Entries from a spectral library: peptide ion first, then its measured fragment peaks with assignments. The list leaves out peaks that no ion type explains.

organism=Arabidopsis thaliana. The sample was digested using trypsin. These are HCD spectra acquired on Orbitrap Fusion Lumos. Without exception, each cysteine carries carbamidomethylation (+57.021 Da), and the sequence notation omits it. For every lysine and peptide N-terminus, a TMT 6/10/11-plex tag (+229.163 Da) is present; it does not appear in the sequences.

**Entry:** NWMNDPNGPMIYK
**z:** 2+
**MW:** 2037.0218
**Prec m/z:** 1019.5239
m/e,Relative intensity,Annotation
212.103,2,int PN
230.170,45,cleaved tag
286.122,2,int GPM
316.219,5,a1
344.214,34,b1
376.276,27,y1
497.219,3,int PNGPM
502.298,14,a2
530.293,25,b2
539.340,34,y2
610.303,3,int PNGPMI
633.339,6,a3
644.308,2,b3-NH3
652.424,13,y3
661.333,16,b3
747.383,4,a4
758.351,2,b4-NH3
775.376,16,b4
783.464,3,y4
872.395,3,b5-H2O
873.377,11,b5-NH3
880.517,17,y5
890.403,100,b5
937.539,22,y6
1010.514,4,precursor-H2O^2
1011.006,14,precursor-NH3^2
1034.553,2,y7-NH3
1051.582,7,y7
1073.501,3,a7
1084.472,2,b7-NH3
1101.496,7,b7
1131.607,7,y8-NH3
1148.633,73,y8
1158.520,9,b8
1245.655,1,y9-H2O
1263.662,4,y9
1358.616,3,a10
1360.680,3,y10-NH3
1369.580,2,b10-NH3
1377.707,4,y10
1386.616,5,b10
1499.692,3,b11
1508.743,4,y11
END
Est. probability: 0.99

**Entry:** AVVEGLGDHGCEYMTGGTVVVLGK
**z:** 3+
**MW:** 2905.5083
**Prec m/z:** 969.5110
m/e,Relative intensity,Annotation
110.071,29,imm(H)
230.170,29,cleaved tag
301.207,16,b1
376.276,28,y1
400.276,30,b2
433.298,75,y2
499.346,21,b3
546.383,83,y3
554.304,29,b9^2
582.815,20,b10^2
628.388,25,b4
645.452,71,y4
662.832,39,b11^2
685.410,16,b5
727.353,100,b12^2
744.521,57,y5
770.500,11,a6
798.492,19,b6
799.880,12,b13-H2O^2
808.885,86,b13^2
843.587,18,y6
855.516,10,b7
874.406,35,b14^2
915.921,18,b15-H2O^2
916.425,23,b15-H2O^2 iso1
924.927,16,b15^2
944.633,19,y7
963.844,21,precursor-NH3^3
1001.658,28,y8
1023.468,25,b18-H2O^2
1032.474,15,b18^2
1058.678,41,y9
1073.004,11,b19-H2O^2
1082.008,13,b19^2
1107.601,11,b9
1159.726,55,y10
1290.771,19,y11
END
Est. probability: 0.99

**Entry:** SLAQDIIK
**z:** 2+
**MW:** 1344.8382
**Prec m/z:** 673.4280
m/e,Relative intensity,Annotation
230.170,100,cleaved tag
289.208,5,a1
317.203,26,b1
376.277,80,y1
402.293,10,a2
430.288,15,b2
473.331,7,a3
489.362,39,y2
501.326,20,b3
601.389,5,a4
602.447,40,y3
629.387,14,b4
664.424,15,precursor-H2O^2
717.474,14,y4
744.413,60,b5
845.536,15,y5
857.496,26,b6
916.572,15,y6
970.585,16,b7
1029.659,15,y7
END
Est. probability: 0.99

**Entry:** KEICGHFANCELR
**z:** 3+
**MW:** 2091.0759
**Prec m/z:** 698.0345
m/e,Relative intensity,Annotation
110.071,17,imm(H)
175.119,57,y1
230.170,93,cleaved tag
288.203,65,y2
358.740,52,b2^2
415.282,28,b3^2
495.298,24,b4^2
523.746,14,y8^2
523.808,28,b5^2
577.278,11,y4
587.427,10,b1
592.339,100,b6^2
665.873,32,b7^2
691.321,20,y5
692.032,10,precursor-H2O^3
692.364,36,precursor-NH3^3
701.392,18,b8^2
716.471,20,b2
758.410,29,b9^2
762.358,60,y6
829.558,13,b3
838.429,12,b10^2
902.949,41,b11^2
909.427,85,y7
989.588,8,b4
1046.484,27,y8
1046.607,18,b5
1103.507,22,y9
1165.651,10,b6-H2O
1166.635,10,b6-NH3
1263.536,39,y10
1376.627,11,y11
END
Est. probability: 0.99